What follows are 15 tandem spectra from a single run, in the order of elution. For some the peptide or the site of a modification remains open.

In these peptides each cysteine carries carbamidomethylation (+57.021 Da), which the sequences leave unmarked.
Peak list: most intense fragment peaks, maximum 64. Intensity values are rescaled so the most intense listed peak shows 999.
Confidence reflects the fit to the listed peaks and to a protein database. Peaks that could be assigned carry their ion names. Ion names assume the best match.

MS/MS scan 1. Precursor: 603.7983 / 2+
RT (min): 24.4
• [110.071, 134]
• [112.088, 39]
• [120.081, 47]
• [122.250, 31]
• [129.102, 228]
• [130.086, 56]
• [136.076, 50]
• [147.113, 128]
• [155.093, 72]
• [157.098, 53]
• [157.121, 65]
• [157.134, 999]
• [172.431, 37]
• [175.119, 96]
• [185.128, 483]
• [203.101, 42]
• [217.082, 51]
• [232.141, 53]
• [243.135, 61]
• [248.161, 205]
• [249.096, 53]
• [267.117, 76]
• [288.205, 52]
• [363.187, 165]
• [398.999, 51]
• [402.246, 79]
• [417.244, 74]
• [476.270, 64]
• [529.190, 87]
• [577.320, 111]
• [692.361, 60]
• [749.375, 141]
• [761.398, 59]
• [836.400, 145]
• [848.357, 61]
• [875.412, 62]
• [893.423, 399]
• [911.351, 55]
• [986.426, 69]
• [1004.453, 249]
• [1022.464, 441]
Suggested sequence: unassigned

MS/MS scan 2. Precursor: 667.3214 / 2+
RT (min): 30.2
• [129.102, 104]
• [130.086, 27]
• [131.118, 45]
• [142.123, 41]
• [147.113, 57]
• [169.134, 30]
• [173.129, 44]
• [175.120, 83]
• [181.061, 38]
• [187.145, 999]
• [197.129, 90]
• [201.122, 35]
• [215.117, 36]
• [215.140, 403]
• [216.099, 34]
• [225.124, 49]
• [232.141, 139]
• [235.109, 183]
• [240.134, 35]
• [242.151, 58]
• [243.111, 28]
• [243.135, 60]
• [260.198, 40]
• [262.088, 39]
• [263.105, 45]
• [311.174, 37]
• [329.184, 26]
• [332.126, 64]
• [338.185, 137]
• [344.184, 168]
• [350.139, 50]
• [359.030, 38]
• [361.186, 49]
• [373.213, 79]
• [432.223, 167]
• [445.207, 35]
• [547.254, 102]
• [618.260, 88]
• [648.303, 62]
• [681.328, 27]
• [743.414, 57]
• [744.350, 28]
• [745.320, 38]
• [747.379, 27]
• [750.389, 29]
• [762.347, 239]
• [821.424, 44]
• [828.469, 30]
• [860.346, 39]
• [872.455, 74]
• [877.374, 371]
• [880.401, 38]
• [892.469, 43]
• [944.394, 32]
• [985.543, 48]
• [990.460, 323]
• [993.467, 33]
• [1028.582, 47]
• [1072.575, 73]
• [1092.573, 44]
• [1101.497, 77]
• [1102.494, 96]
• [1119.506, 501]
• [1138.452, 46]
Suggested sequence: no peptide assigned

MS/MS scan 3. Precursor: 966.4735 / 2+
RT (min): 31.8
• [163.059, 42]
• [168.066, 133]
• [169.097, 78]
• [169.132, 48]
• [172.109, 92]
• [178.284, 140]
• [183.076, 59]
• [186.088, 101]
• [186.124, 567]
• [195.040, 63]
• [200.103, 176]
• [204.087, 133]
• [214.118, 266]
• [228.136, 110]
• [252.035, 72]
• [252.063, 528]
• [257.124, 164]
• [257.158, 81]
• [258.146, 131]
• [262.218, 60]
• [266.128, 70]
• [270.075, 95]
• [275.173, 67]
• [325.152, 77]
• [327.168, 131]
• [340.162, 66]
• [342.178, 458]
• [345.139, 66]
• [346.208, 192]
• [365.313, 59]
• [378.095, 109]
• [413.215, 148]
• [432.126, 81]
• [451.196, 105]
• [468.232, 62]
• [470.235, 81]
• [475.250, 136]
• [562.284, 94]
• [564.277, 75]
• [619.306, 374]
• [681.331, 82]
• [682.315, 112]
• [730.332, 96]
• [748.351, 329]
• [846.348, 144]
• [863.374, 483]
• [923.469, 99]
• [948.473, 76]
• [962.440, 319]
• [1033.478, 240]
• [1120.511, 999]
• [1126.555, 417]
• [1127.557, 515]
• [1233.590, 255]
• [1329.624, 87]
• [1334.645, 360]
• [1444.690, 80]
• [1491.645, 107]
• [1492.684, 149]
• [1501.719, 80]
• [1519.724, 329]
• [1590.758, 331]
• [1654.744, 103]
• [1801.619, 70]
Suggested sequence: none found

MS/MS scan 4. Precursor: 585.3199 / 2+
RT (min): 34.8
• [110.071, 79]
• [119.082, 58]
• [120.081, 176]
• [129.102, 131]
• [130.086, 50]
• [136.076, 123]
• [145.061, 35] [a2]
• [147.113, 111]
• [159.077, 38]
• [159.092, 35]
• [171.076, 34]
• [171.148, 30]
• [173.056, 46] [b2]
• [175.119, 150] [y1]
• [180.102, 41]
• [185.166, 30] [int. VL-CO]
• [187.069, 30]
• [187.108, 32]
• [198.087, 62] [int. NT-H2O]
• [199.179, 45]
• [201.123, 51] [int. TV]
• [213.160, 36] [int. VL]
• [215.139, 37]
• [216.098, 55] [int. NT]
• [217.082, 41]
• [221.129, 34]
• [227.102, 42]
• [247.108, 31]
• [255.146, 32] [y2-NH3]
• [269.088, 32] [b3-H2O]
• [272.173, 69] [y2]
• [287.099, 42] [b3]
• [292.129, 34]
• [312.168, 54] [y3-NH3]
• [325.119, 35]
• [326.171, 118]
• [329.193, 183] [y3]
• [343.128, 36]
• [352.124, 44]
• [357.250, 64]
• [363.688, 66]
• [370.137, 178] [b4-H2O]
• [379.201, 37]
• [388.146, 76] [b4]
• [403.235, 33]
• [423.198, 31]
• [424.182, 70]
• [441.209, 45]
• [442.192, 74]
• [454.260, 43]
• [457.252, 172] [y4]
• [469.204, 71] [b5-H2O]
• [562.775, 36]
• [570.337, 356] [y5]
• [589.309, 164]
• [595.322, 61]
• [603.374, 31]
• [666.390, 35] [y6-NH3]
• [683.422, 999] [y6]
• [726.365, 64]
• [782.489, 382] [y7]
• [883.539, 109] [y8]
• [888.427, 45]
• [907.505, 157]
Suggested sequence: GN[Deamidated]NTVLLQGPR
Estimated confidence: 98%
Formula: C49H84N16O17; Calculated monoisotopic mass: 1168.6200 Da; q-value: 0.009

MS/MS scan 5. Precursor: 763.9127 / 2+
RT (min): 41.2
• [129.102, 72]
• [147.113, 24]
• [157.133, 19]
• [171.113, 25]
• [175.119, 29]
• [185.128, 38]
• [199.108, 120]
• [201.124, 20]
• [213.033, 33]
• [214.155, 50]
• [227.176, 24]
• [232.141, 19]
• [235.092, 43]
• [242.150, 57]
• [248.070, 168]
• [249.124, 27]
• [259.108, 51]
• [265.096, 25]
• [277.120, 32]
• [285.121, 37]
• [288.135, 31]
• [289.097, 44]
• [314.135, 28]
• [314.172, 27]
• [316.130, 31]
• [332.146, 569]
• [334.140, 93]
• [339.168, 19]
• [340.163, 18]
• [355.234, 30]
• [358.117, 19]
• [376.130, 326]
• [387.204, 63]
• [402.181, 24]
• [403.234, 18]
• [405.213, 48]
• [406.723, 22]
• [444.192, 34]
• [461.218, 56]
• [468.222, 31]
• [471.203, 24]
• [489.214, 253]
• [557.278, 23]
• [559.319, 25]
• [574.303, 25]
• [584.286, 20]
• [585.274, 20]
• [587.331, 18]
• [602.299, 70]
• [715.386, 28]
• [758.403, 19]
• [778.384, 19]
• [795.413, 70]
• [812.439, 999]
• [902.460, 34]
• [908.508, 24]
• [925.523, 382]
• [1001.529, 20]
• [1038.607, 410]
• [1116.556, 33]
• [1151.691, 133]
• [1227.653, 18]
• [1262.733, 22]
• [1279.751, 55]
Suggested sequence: unknown

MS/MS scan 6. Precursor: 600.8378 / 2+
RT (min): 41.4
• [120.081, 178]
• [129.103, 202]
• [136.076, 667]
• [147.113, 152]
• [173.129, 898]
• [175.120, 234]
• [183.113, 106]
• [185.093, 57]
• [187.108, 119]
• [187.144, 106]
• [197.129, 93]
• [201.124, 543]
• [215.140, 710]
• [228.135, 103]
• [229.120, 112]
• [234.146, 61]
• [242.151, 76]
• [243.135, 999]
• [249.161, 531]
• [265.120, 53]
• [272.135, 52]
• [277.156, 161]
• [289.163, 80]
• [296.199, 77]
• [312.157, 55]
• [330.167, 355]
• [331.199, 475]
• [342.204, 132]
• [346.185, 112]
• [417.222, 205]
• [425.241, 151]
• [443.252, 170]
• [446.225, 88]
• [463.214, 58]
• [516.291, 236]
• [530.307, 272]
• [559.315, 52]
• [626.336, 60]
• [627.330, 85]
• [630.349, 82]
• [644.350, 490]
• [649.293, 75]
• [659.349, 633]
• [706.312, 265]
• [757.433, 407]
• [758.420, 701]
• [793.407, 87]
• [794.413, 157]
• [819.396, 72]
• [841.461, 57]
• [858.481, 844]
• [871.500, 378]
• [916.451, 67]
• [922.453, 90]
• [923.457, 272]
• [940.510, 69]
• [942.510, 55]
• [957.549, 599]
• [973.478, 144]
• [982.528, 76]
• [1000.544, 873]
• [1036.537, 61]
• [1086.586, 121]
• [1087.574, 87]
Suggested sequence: no reliable match

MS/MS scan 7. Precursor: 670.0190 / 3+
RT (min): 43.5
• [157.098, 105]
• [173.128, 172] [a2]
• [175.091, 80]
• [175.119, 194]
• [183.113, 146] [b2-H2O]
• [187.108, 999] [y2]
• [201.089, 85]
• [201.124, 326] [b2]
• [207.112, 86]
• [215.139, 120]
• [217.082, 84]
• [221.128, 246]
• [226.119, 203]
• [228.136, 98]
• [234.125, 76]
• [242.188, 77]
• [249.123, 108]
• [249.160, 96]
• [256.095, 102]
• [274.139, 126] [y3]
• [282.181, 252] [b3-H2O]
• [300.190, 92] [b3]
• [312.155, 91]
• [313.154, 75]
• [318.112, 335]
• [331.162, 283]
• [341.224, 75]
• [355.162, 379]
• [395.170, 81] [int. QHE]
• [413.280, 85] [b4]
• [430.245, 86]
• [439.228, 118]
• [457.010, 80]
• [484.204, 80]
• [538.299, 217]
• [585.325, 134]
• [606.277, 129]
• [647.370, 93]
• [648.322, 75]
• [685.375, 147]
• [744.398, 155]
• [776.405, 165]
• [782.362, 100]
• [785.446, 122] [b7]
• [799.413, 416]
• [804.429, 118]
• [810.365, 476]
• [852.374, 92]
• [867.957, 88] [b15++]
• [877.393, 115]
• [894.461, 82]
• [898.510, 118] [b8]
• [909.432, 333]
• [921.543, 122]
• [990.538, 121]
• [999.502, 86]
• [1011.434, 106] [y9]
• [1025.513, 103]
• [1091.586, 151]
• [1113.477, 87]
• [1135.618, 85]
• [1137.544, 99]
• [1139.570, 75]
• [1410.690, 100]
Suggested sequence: VTVLKDELVQSQHEQSPA
Estimated confidence: 90%
Formula: C86H142N24O31; Calculated monoisotopic mass: 2007.0273 Da; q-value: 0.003; Peptide ends: one end was not made by the enzyme

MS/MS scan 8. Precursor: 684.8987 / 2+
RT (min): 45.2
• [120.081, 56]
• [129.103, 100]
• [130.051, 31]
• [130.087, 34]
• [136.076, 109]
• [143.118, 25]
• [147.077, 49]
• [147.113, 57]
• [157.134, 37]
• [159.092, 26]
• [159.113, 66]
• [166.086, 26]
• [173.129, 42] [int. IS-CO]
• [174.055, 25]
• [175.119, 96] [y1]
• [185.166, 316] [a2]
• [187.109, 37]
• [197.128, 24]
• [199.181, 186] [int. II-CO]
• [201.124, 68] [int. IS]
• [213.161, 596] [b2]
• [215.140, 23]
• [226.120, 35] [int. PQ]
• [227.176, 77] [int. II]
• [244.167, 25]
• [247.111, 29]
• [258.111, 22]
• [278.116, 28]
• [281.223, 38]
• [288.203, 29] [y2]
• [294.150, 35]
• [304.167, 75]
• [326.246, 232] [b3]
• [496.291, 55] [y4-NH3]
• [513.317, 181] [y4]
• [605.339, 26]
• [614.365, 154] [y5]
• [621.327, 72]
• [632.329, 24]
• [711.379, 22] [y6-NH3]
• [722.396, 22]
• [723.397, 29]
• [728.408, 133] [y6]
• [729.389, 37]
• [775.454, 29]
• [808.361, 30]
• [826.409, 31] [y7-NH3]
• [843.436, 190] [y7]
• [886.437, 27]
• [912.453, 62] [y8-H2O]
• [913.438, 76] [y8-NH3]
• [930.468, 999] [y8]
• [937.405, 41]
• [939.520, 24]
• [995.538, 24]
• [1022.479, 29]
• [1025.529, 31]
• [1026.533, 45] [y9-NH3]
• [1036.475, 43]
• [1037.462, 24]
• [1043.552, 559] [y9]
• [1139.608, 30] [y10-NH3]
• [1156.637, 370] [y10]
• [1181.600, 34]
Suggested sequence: LVIISN[Deamidated]NTPQLR
Estimated confidence: 80%
Alternative assignments: LVIISNN[Deamidated]TPQLR (15%)
The doubt is over which residue is modified.

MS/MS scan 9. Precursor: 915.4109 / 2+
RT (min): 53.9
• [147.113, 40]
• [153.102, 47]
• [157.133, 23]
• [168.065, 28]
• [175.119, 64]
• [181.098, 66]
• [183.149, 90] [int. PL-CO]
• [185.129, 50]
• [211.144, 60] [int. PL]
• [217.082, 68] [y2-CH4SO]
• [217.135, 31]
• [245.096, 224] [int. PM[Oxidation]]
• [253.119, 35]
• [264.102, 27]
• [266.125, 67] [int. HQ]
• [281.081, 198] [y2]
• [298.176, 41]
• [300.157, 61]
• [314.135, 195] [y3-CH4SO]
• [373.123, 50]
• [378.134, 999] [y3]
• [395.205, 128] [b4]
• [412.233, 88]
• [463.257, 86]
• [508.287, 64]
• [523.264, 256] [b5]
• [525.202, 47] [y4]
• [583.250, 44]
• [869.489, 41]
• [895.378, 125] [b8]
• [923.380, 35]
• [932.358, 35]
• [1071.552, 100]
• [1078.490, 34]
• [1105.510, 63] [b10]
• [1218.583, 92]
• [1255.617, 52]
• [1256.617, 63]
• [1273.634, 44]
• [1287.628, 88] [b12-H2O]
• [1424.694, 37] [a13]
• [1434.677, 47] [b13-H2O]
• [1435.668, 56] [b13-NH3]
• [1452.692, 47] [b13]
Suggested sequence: ASVHQPDCPLLSFPM[Oxidation]D
Estimated confidence: 90%
Formula: C79H120N20O26S2; Calculated monoisotopic mass: 1828.8124 Da; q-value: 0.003; Peptide ends: one end was not made by the enzyme

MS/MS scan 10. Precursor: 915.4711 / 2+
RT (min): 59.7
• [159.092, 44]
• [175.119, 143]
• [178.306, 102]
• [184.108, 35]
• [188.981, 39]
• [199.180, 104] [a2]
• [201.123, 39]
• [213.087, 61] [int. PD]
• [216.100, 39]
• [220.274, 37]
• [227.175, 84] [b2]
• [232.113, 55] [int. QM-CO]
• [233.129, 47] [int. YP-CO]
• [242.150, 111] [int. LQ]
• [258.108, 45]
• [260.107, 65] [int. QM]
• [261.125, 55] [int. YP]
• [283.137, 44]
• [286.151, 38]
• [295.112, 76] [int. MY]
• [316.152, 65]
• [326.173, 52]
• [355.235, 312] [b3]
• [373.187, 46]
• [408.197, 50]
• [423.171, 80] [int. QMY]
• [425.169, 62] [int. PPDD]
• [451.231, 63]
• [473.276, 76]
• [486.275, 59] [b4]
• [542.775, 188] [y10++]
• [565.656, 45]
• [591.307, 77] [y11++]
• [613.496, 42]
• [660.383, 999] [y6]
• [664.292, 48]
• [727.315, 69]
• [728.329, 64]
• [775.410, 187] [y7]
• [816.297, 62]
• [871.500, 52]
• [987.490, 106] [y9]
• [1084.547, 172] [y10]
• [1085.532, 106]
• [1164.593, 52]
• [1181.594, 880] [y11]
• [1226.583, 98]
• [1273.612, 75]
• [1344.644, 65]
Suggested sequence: LLQMYPPPDDPAVFGR[Methyl]
Estimated confidence: 25%
Alternative assignments: LLQMYPPPDD[Methyl]PAVFGR (10%); another sequence or form (65%)
The doubt is over which residue is modified.

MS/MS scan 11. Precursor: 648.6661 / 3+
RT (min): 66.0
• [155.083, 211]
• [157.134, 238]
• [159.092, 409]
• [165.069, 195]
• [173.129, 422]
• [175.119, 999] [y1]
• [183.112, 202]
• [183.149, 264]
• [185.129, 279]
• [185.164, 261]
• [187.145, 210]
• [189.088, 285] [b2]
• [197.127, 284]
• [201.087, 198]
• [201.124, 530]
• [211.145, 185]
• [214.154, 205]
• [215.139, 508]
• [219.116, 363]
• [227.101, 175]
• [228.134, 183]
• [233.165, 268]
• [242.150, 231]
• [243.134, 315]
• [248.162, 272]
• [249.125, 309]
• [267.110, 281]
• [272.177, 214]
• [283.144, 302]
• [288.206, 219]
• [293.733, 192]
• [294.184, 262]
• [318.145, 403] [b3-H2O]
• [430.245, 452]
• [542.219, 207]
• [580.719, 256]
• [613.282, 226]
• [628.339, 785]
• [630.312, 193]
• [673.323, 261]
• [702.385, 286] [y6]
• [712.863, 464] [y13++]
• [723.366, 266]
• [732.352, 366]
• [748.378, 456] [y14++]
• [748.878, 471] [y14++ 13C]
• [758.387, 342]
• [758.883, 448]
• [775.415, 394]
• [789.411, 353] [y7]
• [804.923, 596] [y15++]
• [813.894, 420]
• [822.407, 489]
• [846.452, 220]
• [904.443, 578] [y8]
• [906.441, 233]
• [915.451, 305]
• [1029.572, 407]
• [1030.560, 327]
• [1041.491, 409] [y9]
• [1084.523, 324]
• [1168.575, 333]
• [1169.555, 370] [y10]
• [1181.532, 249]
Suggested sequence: STFLAALAQHDSPVTSE[Methyl]R
Estimated confidence: 80%
Alternative assignments: another sequence or form (20%)

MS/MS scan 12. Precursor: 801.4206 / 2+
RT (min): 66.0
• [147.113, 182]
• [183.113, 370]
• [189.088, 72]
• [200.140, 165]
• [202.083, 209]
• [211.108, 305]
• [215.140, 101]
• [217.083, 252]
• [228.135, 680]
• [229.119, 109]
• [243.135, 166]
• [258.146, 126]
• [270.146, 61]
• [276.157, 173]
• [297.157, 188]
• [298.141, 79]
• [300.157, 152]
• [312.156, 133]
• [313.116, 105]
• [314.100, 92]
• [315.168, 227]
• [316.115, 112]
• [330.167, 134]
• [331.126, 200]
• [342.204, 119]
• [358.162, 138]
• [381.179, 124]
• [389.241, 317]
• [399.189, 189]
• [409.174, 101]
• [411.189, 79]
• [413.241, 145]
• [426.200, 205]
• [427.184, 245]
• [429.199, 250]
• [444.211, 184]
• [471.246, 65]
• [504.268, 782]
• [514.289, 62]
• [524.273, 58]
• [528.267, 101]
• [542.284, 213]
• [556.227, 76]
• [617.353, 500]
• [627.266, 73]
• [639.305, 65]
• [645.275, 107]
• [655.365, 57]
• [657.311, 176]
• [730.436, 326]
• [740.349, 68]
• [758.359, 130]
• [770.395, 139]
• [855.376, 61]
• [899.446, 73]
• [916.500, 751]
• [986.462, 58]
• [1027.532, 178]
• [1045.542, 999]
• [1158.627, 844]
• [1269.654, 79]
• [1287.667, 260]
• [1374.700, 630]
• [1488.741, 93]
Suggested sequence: unknown

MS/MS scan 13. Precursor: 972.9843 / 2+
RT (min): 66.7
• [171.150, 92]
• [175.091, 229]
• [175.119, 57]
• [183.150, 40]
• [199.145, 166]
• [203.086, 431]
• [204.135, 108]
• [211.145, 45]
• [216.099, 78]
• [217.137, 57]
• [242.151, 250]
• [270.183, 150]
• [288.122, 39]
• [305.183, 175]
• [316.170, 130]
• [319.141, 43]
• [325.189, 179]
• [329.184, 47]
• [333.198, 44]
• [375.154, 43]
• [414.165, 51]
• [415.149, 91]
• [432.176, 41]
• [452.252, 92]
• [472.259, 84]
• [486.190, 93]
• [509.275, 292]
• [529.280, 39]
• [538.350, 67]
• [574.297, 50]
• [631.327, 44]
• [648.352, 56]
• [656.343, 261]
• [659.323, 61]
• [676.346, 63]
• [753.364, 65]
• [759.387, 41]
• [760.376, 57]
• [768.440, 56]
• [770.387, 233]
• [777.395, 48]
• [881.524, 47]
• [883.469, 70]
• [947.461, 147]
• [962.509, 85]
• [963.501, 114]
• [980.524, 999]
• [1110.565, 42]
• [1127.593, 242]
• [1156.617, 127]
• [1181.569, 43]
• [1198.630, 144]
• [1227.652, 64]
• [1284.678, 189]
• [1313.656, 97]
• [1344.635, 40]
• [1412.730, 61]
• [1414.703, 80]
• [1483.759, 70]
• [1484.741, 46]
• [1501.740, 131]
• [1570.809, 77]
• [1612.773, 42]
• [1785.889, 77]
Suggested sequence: no reliable match

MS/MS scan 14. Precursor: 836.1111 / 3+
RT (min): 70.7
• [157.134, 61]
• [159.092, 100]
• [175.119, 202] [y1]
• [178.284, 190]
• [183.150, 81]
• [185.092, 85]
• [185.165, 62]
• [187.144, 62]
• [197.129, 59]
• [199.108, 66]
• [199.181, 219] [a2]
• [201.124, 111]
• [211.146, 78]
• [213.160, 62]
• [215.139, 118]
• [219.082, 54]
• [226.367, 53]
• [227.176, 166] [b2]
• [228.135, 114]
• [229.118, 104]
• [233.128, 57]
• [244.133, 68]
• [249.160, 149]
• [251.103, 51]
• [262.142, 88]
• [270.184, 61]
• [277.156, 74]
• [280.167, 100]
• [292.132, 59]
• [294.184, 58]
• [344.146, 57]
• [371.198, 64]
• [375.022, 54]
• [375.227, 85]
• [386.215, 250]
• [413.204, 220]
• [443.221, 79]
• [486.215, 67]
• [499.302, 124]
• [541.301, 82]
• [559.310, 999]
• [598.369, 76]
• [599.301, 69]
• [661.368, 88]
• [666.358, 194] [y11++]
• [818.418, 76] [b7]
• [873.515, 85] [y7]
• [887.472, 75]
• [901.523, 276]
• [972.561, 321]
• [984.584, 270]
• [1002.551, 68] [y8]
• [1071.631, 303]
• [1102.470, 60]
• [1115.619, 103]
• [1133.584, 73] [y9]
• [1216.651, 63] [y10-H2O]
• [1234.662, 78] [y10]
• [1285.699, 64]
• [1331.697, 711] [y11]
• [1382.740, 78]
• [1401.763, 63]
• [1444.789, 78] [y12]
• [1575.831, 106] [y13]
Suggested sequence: ILYEGQNIMIPTMENLE[Methyl]VTKR
Estimated confidence: 65%
Alternative assignments: ILYEGQNIMIPTMENLEVTK[Methyl]R (15%); another sequence or form (20%)
The doubt is over which residue is modified.

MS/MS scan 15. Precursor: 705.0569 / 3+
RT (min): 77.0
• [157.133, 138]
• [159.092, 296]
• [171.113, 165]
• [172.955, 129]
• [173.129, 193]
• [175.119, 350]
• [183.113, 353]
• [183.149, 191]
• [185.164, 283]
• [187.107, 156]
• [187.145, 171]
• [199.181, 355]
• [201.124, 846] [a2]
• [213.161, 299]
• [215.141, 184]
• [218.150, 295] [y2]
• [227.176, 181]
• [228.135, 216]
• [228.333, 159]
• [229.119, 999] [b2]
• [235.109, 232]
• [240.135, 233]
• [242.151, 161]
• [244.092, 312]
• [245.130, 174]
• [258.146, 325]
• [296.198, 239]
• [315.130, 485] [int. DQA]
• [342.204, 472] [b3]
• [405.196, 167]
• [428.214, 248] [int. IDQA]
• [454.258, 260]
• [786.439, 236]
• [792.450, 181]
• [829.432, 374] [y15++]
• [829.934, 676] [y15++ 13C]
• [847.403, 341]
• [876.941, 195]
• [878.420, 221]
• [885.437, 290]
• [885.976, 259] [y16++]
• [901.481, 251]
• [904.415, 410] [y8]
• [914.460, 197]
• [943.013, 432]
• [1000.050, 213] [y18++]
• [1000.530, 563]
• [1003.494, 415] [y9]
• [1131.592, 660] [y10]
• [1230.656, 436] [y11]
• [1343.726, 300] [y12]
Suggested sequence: IDLIDQALVKVEEADELAK picked at isotope +1
Estimated confidence: 99%
Formula: C93H158N22O33; Calculated monoisotopic mass: 2111.1362 Da; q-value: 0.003

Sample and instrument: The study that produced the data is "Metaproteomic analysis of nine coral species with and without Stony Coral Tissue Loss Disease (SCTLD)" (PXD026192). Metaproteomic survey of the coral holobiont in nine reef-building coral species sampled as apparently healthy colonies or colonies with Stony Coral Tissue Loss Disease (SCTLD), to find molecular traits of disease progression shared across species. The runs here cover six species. Peptides were produced with trypsin as the protease. Run on Orbitrap Fusion Lumos.